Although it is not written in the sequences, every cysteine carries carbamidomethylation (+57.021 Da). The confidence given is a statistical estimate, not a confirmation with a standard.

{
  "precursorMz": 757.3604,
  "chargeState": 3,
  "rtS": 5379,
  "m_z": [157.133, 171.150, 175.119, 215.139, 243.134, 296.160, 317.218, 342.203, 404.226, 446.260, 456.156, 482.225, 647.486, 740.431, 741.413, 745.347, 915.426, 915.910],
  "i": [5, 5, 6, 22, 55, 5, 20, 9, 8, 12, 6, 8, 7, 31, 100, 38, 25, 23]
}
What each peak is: 175.119 [y1], 215.139 [a2], 243.134 [b2], 342.203 [b3], 404.226 [y3], 745.347 [y6]
Hits:
1) LEVVTDCSQSVHGIPEDTQR	90%
Modified residues: only the fixed ones | Bonds covered: 5 of 19 | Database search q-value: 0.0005 | Protein's organism: Pseudomonas aeruginosa | Precursor neutral mass: 2269.059 Da

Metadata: Biological source: Pseudomonas aeruginosa PAO1. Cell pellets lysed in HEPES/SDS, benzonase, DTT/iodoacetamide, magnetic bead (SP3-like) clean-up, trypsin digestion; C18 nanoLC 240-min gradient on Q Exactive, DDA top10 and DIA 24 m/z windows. Experimental condition: material: cells; medium: M9 minimal medium; time: 16 h (mid-log phase). Digest: trypsin. Measured on Q Exactive.